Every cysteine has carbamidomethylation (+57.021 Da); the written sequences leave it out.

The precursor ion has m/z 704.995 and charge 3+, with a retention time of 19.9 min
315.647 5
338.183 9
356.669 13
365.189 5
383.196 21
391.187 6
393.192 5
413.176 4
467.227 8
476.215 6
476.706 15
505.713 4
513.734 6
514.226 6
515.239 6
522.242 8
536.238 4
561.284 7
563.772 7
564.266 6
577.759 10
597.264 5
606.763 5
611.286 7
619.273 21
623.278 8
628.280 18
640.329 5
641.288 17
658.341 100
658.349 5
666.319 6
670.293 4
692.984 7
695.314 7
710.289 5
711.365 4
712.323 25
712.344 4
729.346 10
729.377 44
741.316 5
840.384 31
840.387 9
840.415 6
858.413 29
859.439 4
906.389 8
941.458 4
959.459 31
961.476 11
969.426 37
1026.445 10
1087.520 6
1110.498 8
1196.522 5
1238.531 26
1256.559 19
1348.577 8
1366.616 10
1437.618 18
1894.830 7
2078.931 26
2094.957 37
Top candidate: VTHESSAQEGQTEAPGLDEK [secure]
PTMs: none | Explained intensity: 70% | Neutral mass: 2111.963 Da | Residues whose order the peaks leave open: V1-H3, G16-L17, D18-K20
Fragment matches:
315.647 5 ?
338.183 9 b3+
356.669 13 b7++
365.189 5 y7++
383.196 21 ?
391.187 6 y3+
393.192 5 ?
413.176 4 ?
467.227 8 b4+
476.215 6 b9-H2O++
476.706 15 b9-NH3++
505.713 4 ?
513.734 6 b10++
514.226 6 ?
515.239 6 ?
522.242 8 ?
536.238 4 b5-H2O+
561.284 7 y5+
563.772 7 y11-H2O++
564.266 6 y11-NH3++
577.759 10 b11++
597.264 5 ?
606.763 5 ?
611.286 7 ?
619.273 21 b12-H2O++
623.278 8 b6-H2O+
628.280 18 b12++
640.329 5 y6-H2O+
641.288 17 b6+
658.341 100 y6+
658.349 5 ?
666.319 6 ?
670.293 4 ?
692.984 7 ?
695.314 7 ?
710.289 5 ?
711.365 4 y7-H2O+
712.323 25 b7+
712.344 4 y7-NH3+
729.346 10 ?
729.377 44 y7+
741.316 5 ?
840.384 31 b8+
840.387 9 ?
840.415 6 y8-H2O+
858.413 29 y8+
859.439 4 ?
906.389 8 ?
941.458 4 y9-H2O+
959.459 31 y9+
961.476 11 ?
969.426 37 b9+
1026.445 10 b10+
1087.520 6 y10+
1110.498 8 ?
1196.522 5 ?
1238.531 26 b12-NH3+
1256.559 19 y12-NH3+
1348.577 8 ?
1366.616 10 ?
1437.618 18 b14-H2O+
1894.830 7 y18-H2O+
2078.931 26 ?
2094.957 37 ?

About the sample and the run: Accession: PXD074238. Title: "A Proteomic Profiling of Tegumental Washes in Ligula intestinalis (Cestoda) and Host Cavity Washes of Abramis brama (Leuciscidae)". Sample details: extract: PBS wash with protease inhibitors. Protease: trypsin. The data come from timsTOF Pro.